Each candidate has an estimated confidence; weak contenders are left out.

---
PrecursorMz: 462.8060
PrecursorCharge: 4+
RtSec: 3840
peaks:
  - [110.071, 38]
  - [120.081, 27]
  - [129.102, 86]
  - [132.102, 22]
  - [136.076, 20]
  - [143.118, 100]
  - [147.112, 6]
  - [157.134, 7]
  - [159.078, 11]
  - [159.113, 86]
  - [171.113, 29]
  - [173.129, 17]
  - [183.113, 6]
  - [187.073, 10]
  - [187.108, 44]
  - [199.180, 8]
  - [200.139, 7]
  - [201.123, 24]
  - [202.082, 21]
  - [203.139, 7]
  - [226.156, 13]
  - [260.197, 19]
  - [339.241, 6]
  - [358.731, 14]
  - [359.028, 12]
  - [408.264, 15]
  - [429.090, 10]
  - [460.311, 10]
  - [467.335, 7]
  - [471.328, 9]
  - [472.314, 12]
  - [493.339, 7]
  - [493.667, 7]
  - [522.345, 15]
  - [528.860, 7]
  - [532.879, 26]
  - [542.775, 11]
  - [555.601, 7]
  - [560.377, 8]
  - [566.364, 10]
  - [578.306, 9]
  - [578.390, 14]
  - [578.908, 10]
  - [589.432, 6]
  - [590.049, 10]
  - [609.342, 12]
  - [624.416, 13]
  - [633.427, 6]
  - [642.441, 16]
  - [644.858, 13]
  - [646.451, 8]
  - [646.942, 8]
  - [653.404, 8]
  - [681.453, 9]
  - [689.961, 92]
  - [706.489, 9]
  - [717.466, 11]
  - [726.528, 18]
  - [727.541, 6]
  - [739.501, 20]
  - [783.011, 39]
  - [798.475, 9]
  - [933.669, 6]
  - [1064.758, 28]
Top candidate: GLISVSNLPKLPKLKKL [99%]
Calculated mass: 1847.1972 Da
Explained intensity: 39%
Cleavages seen: 10 of 16
Protein: Acidic leucine-rich nuclear phosphoprotein 32 family member B (ANP32B, Q92688)
Position in protein: 53-69
Taxon: Homo sapiens
Order not shown by the fragments: G1-L2, P9-L11, P12-K15
Peak identities: 132.102 y1, 143.118 a2, 171.113 b2, 260.197 y2, 339.241 internal LPK, 460.311 y12+++, 467.335 internal KLPK, 493.339 y13+++, 522.345 y14+++, 532.879 y9++, 589.432 y10++, 646.451 y11++, 681.453 y12-NH3++, 689.961 y12++, 726.528 y6, 739.501 y13++, 783.011 y14++, 1064.758 y9

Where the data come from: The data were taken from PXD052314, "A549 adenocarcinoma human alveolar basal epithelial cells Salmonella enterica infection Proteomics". The study covers Escherichia coli and Homo sapiens. Sample conditions: strain: A549; material: cells. No enzymatic digestion preceded the measurement of these peptides. Acquisition details: instrument Orbitrap Exploris 480, fragmentation HCD.